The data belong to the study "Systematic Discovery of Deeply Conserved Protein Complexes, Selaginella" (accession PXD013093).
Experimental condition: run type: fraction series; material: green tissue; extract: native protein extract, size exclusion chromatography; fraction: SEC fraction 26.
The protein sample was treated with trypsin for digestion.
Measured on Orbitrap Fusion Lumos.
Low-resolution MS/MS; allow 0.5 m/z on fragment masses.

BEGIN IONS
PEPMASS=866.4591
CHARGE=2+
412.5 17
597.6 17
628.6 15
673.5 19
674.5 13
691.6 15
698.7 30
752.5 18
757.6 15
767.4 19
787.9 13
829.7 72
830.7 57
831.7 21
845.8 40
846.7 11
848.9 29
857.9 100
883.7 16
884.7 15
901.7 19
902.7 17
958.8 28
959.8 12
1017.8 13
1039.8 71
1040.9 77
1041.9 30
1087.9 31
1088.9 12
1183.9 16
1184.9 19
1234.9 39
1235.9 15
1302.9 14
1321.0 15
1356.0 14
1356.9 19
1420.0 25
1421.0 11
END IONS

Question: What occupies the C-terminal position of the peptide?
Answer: Lysine, symbol K.

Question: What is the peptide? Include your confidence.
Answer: QAIGQFELFTGQPAPK
Certainty: secure

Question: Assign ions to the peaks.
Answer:
412.5,y4
597.6,y6 +GQ
698.7,y7 +T
845.8,y8 +F
958.8,y9 +L
1087.9,y10 +E
1234.9,y11 +F
1420.0,y13 +GQ
767.4,y14 2+ +I
1321.0,b12
628.6,b6-NH3
757.6,b7-NH3
1017.8,b9-NH3
1302.9,b12-H2O
857.9,prec-H2O 2+
846.7,y8 isotope
959.8,y9 isotope
1088.9,y10 isotope
1235.9,y11 isotope
1421.0,y13 isotope

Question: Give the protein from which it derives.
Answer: shikimate dehydrogenase (NADP(+)) (SELMODRAFT_269650, D8T411), residues 509 to 524; number of other genes with the same peptide: 1.

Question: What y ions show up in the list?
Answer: y4, y6, y7, y8, y9, y10, y11, y13 and y14.